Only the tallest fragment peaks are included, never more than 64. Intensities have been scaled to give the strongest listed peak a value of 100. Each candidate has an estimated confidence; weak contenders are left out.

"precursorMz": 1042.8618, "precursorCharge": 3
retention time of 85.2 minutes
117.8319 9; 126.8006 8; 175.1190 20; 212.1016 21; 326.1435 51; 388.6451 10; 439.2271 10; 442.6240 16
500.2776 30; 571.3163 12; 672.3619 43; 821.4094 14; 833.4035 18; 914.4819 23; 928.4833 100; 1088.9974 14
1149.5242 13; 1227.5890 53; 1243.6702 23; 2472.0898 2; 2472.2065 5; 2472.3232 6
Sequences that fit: {"EAIRPVFDPSDPNNLFASLEEITAPVER": 0.90}
Molecular formula: C139H216N36O46
Calculated monoisotopic mass: 3125.5669 Da
Precursor error: -1.1 ppm
Share of listed intensity explained: 76%
Observed mass: 3125.564 Da
Fragment assignments:
  175.1190 y1
  212.1016 int PN
  326.1435 int PNN
  439.2271 int PNNL
  500.2776 y4
  571.3163 y5
  672.3619 y6
  833.4035 b15 2+
  914.4819 y8
  928.4833 b8
  1227.5890 b11

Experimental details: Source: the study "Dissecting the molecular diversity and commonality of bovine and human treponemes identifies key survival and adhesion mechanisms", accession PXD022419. Sample conditions: material: cell pellet. Protease used: trypsin. The instrument was Q Exactive.